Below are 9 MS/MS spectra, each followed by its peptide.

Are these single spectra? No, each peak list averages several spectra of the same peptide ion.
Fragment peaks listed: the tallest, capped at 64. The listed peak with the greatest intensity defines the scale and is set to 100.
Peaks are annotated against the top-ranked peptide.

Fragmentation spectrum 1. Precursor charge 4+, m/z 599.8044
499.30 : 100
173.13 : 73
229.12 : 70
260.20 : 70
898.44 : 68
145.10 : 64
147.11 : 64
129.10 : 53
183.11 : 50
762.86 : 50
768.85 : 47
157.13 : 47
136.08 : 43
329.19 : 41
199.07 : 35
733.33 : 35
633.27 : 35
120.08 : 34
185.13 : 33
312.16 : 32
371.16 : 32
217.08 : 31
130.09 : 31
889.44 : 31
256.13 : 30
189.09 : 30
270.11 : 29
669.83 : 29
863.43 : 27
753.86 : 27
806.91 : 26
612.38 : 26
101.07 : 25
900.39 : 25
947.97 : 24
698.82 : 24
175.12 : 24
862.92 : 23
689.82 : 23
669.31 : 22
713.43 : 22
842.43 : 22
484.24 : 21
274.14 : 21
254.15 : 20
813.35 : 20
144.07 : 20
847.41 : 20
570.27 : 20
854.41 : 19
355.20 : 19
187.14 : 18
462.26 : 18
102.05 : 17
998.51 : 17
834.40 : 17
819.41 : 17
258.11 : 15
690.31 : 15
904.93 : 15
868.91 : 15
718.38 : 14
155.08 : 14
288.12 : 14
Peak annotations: 147.11 y1 | 260.20 y2 | 462.26 y4 | 718.38 y6 | 669.83 y12++ | 762.86 y14++ | 819.41 y15++ | 862.92 y16++ | 898.44 y17++ | 947.97 y18++ | 998.51 y19++ | 229.12 b2 | 129.10 y1-H2O | 130.09 y1-NH3 | 753.86 y14-H2O++ | 854.41 y16-NH3++ | 889.44 y17-H2O++ | 312.16 b3-H2O | 484.24 b5-H2O | 256.13 internal TAT-H2O | 258.11 internal GEA | 270.11 internal DTA-H2O | 274.14 internal TAT | 288.12 internal DTA | 101.07 imm. Q | 102.05 imm. E | 863.43 y16++ isotope
Likeliest peptide: LDTATVASLGEAIGVLEQQSDLK + a potassium ion in place of a proton (+37.956 Da) (site open), probability 99%

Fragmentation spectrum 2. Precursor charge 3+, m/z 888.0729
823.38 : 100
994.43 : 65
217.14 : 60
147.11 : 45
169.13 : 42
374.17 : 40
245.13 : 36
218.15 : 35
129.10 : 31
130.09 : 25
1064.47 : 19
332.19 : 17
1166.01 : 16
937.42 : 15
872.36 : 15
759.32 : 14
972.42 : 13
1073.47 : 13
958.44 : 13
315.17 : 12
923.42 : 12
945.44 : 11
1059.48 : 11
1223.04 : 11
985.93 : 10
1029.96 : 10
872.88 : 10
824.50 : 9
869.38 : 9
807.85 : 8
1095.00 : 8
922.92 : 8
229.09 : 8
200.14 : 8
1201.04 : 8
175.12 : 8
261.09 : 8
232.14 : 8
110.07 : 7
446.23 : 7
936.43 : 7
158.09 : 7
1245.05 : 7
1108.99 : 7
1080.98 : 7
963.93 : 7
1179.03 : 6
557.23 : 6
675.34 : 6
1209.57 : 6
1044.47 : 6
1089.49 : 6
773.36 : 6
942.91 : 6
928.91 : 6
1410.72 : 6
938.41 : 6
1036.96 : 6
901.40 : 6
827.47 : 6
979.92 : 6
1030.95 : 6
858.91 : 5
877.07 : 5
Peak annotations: 147.11 y1 | 218.15 y2 | 332.19 y3 | 446.23 y4 | 675.34 y7 | 773.36 y16++ | 1209.57 y23++ | 245.13 b2 | 872.88 b15++ | 901.40 b16++ | 994.43 b18++ | 1029.96 b19++ | 1073.47 b20++ | 1108.99 b21++ | 1166.01 b22++ | 1223.04 b23++ | 129.10 y1-H2O | 130.09 y1-NH3 | 200.14 y2-H2O | 315.17 y3-NH3 | 972.42 y11-NH3 | 1201.04 y23-NH3++ | 985.93 b18-NH3++ | 1064.47 b20-H2O++ | 217.14 a2 | 229.09 internal NN | 110.07 imm. H
Likeliest peptide: LMEIAQQQHAQQQTAGADASANNAK with a potassium ion in place of a proton (+37.956 Da) (unlocalised), probability 90%

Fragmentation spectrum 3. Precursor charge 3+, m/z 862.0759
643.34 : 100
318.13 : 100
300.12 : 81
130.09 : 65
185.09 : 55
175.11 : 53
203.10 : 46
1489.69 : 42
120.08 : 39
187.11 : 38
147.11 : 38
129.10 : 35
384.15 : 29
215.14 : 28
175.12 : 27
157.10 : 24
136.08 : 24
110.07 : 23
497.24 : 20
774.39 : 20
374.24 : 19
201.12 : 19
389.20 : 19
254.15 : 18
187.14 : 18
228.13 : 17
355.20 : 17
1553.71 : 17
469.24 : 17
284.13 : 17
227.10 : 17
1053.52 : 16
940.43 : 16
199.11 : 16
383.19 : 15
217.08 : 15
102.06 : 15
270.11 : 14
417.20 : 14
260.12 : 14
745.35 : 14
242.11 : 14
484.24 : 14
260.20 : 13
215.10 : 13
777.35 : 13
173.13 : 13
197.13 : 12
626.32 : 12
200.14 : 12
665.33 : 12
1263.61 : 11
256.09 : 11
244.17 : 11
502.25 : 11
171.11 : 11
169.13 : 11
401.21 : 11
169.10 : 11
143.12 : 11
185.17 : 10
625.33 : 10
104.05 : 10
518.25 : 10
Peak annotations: 147.11 y1 | 260.20 y2 | 374.24 y3 | 643.34 y6 | 774.39 y7 | 1553.71 y14 | 777.35 y14++ | 203.10 b2 | 318.13 b3 | 417.20 b4 | 518.25 b5 | 129.10 y1-H2O | 130.09 y1-NH3 | 625.33 y6-H2O | 626.32 y6-NH3 | 1263.61 y12-CH4SO | 1489.69 y14-CH4SO | 745.35 y14-CH4SO++ | 185.09 b2-H2O | 300.12 b3-H2O | 175.11 a2 | 389.20 a4 | 157.10 internal GV | 173.13 internal VT-CO | 187.11 internal DV-CO | 187.14 internal TI-CO | 197.13 internal TI-H2O | 199.11 internal PE-CO | 200.14 internal NI-CO | 201.12 internal VT | 215.10 internal DV | 215.14 internal TI | 217.08 internal TD | 227.10 internal PE | 228.13 internal NI | 242.11 internal TGT-H2O | 260.12 internal TGT | 270.11 internal PGD | 284.13 internal PEG | 383.19 internal PEGV | 384.15 internal PGDN | 401.21 internal GTIE | 497.24 internal PGDNI | 102.06 imm. E | 104.05 imm. M
Likeliest peptide: TTDVTGTIELPEGVEM(+15.99)VMPGDNIK plus a sodium ion in place of a proton (+21.982 Da), site not determined, probability 90%

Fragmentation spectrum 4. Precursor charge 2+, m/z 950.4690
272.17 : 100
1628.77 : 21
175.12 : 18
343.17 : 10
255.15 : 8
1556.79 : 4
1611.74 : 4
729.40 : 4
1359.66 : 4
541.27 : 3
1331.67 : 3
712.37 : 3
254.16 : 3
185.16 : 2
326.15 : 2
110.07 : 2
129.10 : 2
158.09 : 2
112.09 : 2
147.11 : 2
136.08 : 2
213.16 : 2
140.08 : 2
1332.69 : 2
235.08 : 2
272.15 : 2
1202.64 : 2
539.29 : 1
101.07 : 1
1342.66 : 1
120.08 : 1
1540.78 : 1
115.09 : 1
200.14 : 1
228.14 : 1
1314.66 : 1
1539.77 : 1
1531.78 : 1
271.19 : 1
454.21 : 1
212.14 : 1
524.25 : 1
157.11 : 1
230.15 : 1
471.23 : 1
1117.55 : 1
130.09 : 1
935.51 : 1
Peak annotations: 175.12 y1 | 272.17 y2 | 541.27 y5 | 343.17 b3 | 471.23 b4 | 712.37 b6 | 1359.66 b12 | 1628.77 b15 | 157.11 y1-H2O | 158.09 y1-NH3 | 254.16 y2-H2O | 255.15 y2-NH3 | 524.25 y5-NH3 | 1539.77 y14-H2O | 326.15 b3-NH3 | 454.21 b4-NH3 | 1611.74 b15-NH3 | 1331.67 a12 | 101.07 imm. Q | 112.09 imm. R-NH3 | 1332.69 a12 isotope | 1540.78 y14-H2O isotope
Likeliest peptide: RADQIQW(+3.99)SAGIEPGDPR, probability 90%
Modifications: oxidation to kynurenine on W7; Elemental formula: C80H126N26O28; Matched intensity: 82%; Backbone bonds with an ion: 6 of 16

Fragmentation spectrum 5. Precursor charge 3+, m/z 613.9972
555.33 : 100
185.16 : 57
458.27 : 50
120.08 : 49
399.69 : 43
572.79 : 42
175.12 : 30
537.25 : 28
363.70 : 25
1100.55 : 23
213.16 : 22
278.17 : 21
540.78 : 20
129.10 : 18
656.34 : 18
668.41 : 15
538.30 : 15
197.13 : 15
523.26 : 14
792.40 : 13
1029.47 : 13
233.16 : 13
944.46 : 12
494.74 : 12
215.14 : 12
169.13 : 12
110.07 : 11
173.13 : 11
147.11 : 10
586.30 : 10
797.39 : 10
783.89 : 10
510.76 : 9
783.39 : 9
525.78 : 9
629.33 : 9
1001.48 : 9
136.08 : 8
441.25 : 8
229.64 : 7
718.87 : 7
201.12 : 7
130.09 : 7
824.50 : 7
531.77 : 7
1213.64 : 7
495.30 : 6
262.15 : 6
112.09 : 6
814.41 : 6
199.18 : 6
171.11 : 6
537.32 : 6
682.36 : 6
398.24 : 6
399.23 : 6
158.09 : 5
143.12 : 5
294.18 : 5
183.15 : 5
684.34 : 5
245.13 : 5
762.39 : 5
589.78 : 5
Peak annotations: 175.12 y1 | 262.15 y2 | 458.27 y4 | 229.64 y4++ | 555.33 y5 | 278.17 y5++ | 668.41 y6 | 824.50 y8 | 684.34 y13++ | 814.41 y15++ | 213.16 b2 | 158.09 y1-NH3 | 245.13 y2-NH3 | 441.25 y4-NH3 | 537.32 y5-H2O | 538.30 y5-NH3 | 589.78 y11-NH3++ | 185.16 a2 | 169.13 internal PV-CO | 197.13 internal PV | 215.14 internal LT | 294.18 internal PPV | 112.09 imm. R-NH3 | 120.08 imm. F
Likeliest peptide: VIFLTADAFGVLPPVSR with a potassium ion in place of a proton (+37.956 Da) (unlocalised), probability 99%

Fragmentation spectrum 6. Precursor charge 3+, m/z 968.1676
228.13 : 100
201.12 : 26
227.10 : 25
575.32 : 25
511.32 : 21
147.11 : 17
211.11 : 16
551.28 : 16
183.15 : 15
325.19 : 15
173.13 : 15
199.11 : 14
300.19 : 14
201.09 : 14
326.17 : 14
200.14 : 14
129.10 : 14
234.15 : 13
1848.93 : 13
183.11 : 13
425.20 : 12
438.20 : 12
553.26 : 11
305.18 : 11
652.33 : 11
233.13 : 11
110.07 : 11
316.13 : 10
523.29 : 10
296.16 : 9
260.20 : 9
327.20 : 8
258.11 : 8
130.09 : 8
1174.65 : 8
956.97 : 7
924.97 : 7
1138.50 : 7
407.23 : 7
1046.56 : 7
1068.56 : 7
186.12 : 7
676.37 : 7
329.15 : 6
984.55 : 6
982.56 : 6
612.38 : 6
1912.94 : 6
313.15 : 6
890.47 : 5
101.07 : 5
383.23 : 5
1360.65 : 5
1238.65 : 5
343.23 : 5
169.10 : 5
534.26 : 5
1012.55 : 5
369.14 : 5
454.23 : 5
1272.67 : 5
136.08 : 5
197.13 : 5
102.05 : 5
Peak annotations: 147.11 y1 | 260.20 y2 | 407.23 y3 | 575.32 y5 | 676.37 y6 | 890.47 y8 | 1046.56 y10 | 1912.94 y18 | 956.97 y18++ | 228.13 b2 | 327.20 b3 | 129.10 y1-H2O | 130.09 y1-NH3 | 343.23 y3-CH4SO | 511.32 y5-CH4SO | 612.38 y6-CH4SO | 982.56 y10-CH4SO | 1848.93 y18-CH4SO | 924.97 y18-CH4SO++ | 211.11 b2-NH3 | 200.14 a2 | 316.13 internal PAM(+15.99) | 325.19 internal NPI | 326.17 internal VPE | 438.20 internal PENP | 454.23 internal ENPI | 551.28 internal PENPI | 102.05 imm. E | 136.08 imm. Y
Likeliest peptide: LNVPENPIIPYIEGDGIGVDVTPAM(+15.99)LK + a sodium ion in place of a proton (+21.982 Da) (site open), probability 90%

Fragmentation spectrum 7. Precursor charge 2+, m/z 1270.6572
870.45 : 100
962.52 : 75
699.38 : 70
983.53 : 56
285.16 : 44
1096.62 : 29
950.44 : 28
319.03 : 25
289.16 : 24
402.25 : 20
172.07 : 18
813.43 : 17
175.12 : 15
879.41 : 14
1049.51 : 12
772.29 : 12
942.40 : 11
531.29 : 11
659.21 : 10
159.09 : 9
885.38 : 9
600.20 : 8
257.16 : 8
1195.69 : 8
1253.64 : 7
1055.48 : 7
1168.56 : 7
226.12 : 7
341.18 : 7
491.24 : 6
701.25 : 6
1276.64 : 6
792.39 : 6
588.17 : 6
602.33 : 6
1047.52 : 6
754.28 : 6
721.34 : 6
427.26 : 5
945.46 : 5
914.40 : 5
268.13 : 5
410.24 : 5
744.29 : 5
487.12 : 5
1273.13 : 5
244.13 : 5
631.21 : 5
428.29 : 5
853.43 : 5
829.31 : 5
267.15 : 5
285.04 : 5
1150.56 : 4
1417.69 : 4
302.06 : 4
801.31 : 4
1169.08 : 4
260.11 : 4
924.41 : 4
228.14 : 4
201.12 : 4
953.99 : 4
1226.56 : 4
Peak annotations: 175.12 y1 | 289.16 y2 | 402.25 y3 | 531.29 y4 | 602.33 y5 | 699.38 y6 | 813.43 y7 | 870.45 y8 | 983.53 y9 | 1096.62 y10 | 1195.69 y11 | 853.43 y8-NH3 | 172.07 internal GN | 228.14 internal IN | 260.11 internal C(+57.02)V | 285.16 internal LGN
Likeliest peptide: AAAIC(+57.02)AERGIATC(+57.02)VLLGNPAEINR, probability 90%
Modifications: carbamidomethylation on C5 and carbamidomethylation on C13; Elemental formula: C106H182N34O34S2; Matched intensity: 51%; Backbone bonds with an ion: 11 of 23

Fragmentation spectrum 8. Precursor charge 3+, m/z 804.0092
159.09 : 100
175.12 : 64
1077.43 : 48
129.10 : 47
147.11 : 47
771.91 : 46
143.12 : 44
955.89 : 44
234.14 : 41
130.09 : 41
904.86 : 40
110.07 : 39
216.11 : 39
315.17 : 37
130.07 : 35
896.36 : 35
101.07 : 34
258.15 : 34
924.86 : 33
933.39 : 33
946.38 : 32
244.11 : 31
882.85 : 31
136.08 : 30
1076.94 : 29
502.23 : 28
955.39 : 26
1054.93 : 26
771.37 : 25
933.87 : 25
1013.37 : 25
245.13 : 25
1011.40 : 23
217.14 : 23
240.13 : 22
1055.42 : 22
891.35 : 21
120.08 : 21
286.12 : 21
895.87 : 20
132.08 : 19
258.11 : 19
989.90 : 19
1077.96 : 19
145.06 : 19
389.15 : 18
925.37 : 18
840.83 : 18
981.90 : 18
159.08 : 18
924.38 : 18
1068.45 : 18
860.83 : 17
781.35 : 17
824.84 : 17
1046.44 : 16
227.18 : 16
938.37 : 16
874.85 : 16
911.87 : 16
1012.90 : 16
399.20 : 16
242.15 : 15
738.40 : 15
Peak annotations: 147.11 y1 | 234.14 y2 | 904.86 y17++ | 955.39 y18++ | 1076.94 y20++ | 145.06 b2 | 258.15 b3 | 315.17 b4 | 129.10 y1-H2O | 130.09 y1-NH3 | 896.36 y17-NH3++ | 946.38 y18-H2O++ | 240.13 b3-H2O | 101.07 imm. Q | 120.08 imm. F | 159.09 imm. W | 955.89 y18++ isotope | 1077.43 y20++ isotope
Likeliest peptide: SGIGWTGSGGEQQC(+57.02)FQTTGAQSK and a potassium ion in place of a proton (+37.956 Da), position not fixed by the fragments, probability 90%

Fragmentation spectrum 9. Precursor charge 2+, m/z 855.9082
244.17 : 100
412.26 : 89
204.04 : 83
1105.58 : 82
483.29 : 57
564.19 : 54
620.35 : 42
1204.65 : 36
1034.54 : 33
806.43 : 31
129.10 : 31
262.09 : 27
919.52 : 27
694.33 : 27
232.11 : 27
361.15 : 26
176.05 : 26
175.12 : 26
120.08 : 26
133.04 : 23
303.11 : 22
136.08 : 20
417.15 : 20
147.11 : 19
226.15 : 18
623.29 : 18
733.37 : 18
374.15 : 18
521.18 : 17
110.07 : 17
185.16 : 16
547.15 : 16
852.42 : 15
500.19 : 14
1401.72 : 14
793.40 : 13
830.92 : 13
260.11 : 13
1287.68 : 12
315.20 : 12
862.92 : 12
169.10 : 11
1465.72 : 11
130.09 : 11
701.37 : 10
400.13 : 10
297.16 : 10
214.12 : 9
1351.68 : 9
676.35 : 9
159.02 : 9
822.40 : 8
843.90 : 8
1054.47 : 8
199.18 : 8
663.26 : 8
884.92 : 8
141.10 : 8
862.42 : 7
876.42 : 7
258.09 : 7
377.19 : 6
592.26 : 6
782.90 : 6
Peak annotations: 147.11 y1 | 244.17 y2 | 315.20 y3 | 412.26 y4 | 483.29 y5 | 620.35 y6 | 806.43 y7 | 919.52 y8 | 1034.54 y9 | 1105.58 y10 | 1204.65 y11 | 1351.68 y12 | 676.35 y12++ | 1465.72 y13 | 733.37 y13++ | 782.90 y14++ | 129.10 y1-H2O | 130.09 y1-NH3 | 226.15 y2-H2O | 1287.68 y12-CH4SO | 1401.72 y13-CH4SO | 701.37 y13-CH4SO++ | 141.10 internal AP-CO | 169.10 internal AP | 214.12 internal VN | 262.09 internal NM(+15.99) | 361.15 internal VNM(+15.99) | 377.19 internal HAPA | 110.07 imm. H
Likeliest peptide: (+43.01)-CVNM(+15.99)VADLWHAPAPK, probability 99%
Modifications: carbamylation on the N-terminus and oxidation on M4; Elemental formula: C75H115N21O21S2; Matched intensity: 56%; Backbone bonds with an ion: 14 of 14

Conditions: The sample material stems from Escherichia coli. Fragmentation was done with HCD.